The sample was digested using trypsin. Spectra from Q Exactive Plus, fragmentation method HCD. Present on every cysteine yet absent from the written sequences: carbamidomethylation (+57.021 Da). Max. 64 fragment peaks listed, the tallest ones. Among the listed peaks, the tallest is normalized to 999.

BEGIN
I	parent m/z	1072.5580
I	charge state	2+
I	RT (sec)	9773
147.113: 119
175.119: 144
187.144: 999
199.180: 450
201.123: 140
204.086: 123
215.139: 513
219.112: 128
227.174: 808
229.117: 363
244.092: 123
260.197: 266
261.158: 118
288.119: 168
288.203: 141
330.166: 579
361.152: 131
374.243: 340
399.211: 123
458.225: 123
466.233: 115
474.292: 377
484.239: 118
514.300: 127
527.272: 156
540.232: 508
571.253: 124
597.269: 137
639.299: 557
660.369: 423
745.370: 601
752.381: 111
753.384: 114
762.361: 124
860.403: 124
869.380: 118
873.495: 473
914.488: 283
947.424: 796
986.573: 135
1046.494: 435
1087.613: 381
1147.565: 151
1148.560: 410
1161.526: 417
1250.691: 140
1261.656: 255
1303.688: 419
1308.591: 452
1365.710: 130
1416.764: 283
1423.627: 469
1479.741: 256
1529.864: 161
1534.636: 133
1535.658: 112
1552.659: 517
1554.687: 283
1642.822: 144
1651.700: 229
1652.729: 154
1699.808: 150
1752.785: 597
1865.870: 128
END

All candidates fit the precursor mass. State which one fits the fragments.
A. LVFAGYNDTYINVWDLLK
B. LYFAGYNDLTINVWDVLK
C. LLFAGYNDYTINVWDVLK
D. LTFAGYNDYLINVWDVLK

C
b and y ions matched to peaks: 2 for A, 7 for B, 14 for C and 7 for D.

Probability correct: 99%
Fragment annotation: y1+ (147.11), y2+ (260.20), y4+ (474.29), y5+ (660.37), y7+ (873.50), y8+ (986.57), y9+ (1087.61), y10+ (1250.69), y11+ (1365.71), y12+ (1479.74), y13+ (1642.82), y14+ (1699.81), b2+ (227.17), b3+ (374.24), a2+ (199.18)